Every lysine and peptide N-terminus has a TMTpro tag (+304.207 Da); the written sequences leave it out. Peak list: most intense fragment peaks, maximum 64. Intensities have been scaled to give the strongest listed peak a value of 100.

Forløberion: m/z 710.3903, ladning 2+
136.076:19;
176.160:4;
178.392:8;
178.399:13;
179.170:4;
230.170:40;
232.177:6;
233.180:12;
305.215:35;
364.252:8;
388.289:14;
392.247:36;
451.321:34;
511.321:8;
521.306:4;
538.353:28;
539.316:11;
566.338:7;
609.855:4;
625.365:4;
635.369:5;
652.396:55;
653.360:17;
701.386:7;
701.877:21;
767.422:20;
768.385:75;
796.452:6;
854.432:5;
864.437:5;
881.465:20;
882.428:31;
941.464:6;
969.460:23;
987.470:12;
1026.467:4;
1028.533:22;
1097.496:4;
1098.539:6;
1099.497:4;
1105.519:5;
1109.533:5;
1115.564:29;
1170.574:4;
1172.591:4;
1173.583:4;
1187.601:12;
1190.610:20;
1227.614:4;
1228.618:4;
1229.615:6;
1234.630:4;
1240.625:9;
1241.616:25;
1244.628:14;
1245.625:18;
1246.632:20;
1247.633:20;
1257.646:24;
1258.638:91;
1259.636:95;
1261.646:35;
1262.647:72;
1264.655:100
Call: SFNDNSK
How sure: 0.99
Backbone bonds with an ion: 6 of 6
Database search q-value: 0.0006
Species: Saccharomyces cerevisiae
Assigned peaks:
- 768.385: b(4)
- 652.396: y(3)
- 392.247: b(1)
- 305.215: tag ion
- 451.321: y(1)
- 882.428: b(5)
- 538.353: y(2)
- 969.460: b(6)
- 1028.533: y(6)
- 701.877: precursor-NH3(2+)
- 767.422: y(4)
- 881.465: y(5)
- 653.360: b(3)
- 539.316: b(2)
- 511.321: a(2)
- 364.252: a(1)
- 701.386: precursor-H2O(2+)
- 941.464: a(6)
- 864.437: y(5)-NH3
- 854.432: a(5)
- 635.369: y(3)-NH3
- 625.365: a(3)
- 521.306: b(2)-H2O

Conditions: Organism(s): Saccharomyces cerevisiae. Sample details: strain: W303; material: cells; genotype: wild type; medium: YEPD (yeast extract, peptone, glucose); method: TMT isobaric labelling. The peptides come from proteins digested with trypsin. Fragmentation = HCD.